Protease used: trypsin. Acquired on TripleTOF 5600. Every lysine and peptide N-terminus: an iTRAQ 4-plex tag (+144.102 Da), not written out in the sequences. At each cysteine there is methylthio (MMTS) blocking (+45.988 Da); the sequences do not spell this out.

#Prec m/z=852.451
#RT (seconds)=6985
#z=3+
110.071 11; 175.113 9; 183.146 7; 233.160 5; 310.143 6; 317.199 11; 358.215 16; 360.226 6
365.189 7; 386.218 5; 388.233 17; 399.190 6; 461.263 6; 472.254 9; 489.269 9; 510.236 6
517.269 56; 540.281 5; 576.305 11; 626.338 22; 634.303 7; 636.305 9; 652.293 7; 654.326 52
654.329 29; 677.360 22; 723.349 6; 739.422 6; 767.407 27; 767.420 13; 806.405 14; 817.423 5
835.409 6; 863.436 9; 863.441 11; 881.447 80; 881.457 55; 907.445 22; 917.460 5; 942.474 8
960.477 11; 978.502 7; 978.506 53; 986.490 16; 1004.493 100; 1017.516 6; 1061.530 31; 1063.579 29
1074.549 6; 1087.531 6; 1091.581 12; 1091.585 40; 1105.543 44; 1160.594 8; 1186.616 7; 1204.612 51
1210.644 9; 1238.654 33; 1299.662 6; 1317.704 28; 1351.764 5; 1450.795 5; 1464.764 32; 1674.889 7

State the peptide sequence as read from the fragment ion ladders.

The 3+ precursor at m/z 852.451 corresponds to a neutral mass of 2554.331 Da.

Beginning at water plus a proton (19.018), read the y ions from the C-terminus:
y? 576.305: +557.287 = unidentified residues
y? 677.360: +101.055 = T
y? 806.405: +129.045 = E
y? 907.445: +101.040 = T
y? 1004.493: +97.048 = P
y? 1105.543: +101.050 = T
y? 1204.612: +99.069 = V
y? 1317.704: +113.092 = L/I
y? 1464.764: +147.060 = F
y? 1674.889: +210.125 = a gap that fits L/I + P (order open)
From the last y ion up to MH+: 880.45 = unidentified residues

The b ladder begins at 1.007 (a proton) and is read from the N-terminus:
b2 317.199: +316.192 = a gap that fits A + T, after taking off the terminal +144.10 (order open)
b3 388.233: +71.034 = A
b4 517.269: +129.036 = E
b5 654.329: +137.060 = H
b6 767.420: +113.091 = L/I
b7 881.457: +114.037 = N
b8 978.506: +97.049 = P
b9 1091.585: +113.079 = L/I
b10 1238.654: +147.069 = F
b12 1450.795: +212.141 = a gap that fits L/I + V (order open)

Partial sequence: <316.192>AEHLNPLFLVTPTET<557.287>. L is written for L/I.

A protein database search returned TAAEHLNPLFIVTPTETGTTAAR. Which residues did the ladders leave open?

Gap 316.192 -> (+144.10)-TA (316.187)
Gap 557.287 -> GTTAAR (557.292)
The peptide's calculated mass is 2554.351 Da.

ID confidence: very strong, 99%
Marked peaks: {"y6": 576.31, "y7": 677.36, "y8": 806.41, "y9": 907.45, "y10": 1004.49, "y11": 1105.54, "y12": 1204.61, "y13": 1317.70, "y14": 1464.76, "y16": 1674.89, "b2": 317.20, "b3": 388.23, "b4": 517.27, "b5": 654.33, "b6": 767.42, "b7": 881.46, "b8": 978.51, "b9": 1091.59, "b10": 1238.65, "b11": 1351.76, "b12": 1450.80, "y10-H2O": 986.49, "y11-H2O": 1087.53, "y12-H2O": 1186.62, "b7-H2O": 863.44, "b9-NH3": 1074.55, "a5": 626.34, "a6": 739.42, "FIV internal": 360.23, "HLN internal": 365.19, "NPLF internal": 472.25, "imm H": 110.07}